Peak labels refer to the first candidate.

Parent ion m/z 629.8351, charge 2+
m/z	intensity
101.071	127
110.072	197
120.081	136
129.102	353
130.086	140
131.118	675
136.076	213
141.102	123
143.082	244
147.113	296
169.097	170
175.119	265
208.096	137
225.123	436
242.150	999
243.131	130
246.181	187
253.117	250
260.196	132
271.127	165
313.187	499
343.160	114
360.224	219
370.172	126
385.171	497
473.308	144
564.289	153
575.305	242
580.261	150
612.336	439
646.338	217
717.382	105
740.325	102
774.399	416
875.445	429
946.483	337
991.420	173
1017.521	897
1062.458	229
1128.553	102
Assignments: 101.07 imm. Q; 129.10 y1-H2O; 130.09 y1-NH3; 143.08 int. AA; 147.11 y1; 225.12 b2-NH3; 242.15 b2; 260.20 y2; 313.19 b3; 564.29 y12-H2O 2+; 575.31 y5; 646.34 y6; 717.38 y7; 774.40 y8; 875.45 y9; 946.48 y10; 1017.52 y11; 1128.55 y12-NH3
Hits:
  LQAATGAAGEEIK	99%
Mods: none; Elemental formula: C53H91N15O20; Error: -0.7 ppm; Backbone bonds with an ion: 9 of 12; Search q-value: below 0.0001; Protein match: E3 ubiquitin-protein ligase Bre1 (Bre1, Q9VRP9); Protein positions: 543-555; Species: Drosophila melanogaster; Observed mass: 1257.656 Da

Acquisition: Sample organism: Drosophila melanogaster. For digestion, trypsin was used. Peptides were fragmented with HCD and the spectra were recorded on Q Exactive.